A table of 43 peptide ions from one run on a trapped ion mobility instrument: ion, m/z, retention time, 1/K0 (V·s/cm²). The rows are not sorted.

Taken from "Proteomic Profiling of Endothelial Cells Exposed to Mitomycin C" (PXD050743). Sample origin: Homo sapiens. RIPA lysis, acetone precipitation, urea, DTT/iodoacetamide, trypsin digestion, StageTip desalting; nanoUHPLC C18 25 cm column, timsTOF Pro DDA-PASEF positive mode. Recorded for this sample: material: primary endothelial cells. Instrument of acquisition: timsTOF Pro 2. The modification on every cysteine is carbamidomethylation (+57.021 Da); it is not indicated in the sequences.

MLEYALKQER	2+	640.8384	18.4	0.965
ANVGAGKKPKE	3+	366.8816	3.6	0.677
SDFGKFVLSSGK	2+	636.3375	27.6	0.966
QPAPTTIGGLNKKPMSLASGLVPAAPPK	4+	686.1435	41.1	0.975
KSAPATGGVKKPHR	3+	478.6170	5.3	0.800
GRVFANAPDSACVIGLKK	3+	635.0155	25.9	0.902
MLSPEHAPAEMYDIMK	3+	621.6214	39.4	0.836
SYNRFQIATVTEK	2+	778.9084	23.0	1.019
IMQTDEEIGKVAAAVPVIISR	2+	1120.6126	52.2	1.279
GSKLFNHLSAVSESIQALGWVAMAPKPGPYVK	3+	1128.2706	58.5	1.279
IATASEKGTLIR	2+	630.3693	13.2	0.957
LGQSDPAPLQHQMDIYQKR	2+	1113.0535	23.5	1.200
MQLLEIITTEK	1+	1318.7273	51.7	1.553
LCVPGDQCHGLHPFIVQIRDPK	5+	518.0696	36.8	0.855
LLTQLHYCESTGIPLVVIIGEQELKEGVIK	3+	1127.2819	60.8	1.341
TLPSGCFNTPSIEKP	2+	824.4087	33.2	1.028
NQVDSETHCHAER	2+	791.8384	5.8	1.005
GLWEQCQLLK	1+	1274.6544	37.9	1.548
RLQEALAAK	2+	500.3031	9.9	0.884
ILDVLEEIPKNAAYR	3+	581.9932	46.8	0.861
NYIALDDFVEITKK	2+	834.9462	49.1	1.093
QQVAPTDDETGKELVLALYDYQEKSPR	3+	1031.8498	48.0	1.187
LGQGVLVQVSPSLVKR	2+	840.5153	36.8	1.121
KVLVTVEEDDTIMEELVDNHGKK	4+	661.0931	43.7	0.870
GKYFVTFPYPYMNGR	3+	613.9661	46.1	0.878
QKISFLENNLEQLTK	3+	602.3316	43.2	0.805
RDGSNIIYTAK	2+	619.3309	12.4	0.931
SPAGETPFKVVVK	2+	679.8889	25.6	0.966
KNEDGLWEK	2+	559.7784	12.2	0.859
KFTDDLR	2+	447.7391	21.8	0.798
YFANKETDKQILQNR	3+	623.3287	14.5	0.871
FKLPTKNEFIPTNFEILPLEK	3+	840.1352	56.8	0.944
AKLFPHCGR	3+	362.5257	9.0	0.689
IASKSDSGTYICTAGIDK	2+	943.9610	18.3	1.112
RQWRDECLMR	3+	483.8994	12.9	0.760
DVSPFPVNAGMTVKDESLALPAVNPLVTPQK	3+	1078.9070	58.5	1.236
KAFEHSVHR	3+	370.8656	5.7	0.702
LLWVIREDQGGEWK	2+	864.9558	43.4	1.086
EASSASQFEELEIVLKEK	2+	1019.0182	48.7	1.219
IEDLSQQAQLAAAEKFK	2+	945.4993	31.5	1.154
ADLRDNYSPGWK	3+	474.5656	18.6	0.727
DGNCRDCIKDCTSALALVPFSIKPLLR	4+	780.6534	57.0	0.990
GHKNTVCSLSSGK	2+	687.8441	6.6	0.957